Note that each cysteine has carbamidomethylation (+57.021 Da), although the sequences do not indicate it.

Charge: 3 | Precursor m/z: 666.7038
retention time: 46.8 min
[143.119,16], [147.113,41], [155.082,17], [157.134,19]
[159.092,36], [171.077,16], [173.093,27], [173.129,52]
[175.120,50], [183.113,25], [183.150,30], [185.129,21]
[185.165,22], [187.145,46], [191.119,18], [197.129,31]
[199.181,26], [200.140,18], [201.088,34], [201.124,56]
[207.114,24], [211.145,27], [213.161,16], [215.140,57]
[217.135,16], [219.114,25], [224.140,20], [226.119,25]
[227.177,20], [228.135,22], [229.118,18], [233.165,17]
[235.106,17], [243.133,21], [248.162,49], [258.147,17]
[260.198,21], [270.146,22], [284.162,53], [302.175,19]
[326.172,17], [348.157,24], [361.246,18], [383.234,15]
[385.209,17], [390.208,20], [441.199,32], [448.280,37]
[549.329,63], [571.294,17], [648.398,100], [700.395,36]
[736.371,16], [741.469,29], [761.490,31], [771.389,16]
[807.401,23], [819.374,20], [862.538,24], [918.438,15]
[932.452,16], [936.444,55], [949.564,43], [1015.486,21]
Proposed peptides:
* FP[Oxidation]KAEFAEISTIVTSLTK | moderate
Precursor neutral mass: 1997.090 Da
Peak assignments: 147.113 [y1] | 248.162 [y2] | 284.162 [int(IST-H2O)] | 302.175 [int(IST)] | 348.157 [int(AEF)] | 361.246 [y3] | 448.280 [y4] | 549.329 [y5] | 571.294 [b5-H2O] | 648.398 [y6] | 736.371 [b6] | 761.490 [y7] | 807.401 [b7] | 862.538 [y8] | 918.438 [b8-H2O] | 936.444 [b8] | 949.564 [y9]

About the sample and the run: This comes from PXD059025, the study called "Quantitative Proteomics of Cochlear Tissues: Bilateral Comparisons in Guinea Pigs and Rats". The study's record names Rattus norvegicus and Cavia porcellus. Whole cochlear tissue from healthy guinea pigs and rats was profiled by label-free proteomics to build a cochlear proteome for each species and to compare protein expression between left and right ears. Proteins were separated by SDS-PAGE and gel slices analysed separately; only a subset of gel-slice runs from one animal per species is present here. Experimental condition: run type: fraction series; material: cochlea (whole tissue); health: healthy; extract: SDS-PAGE in-gel trypsin digest; fraction: gel slice 4. The sample was digested using trypsin. The instrument in this experiment was Q Exactive; ions were fragmented by HCD.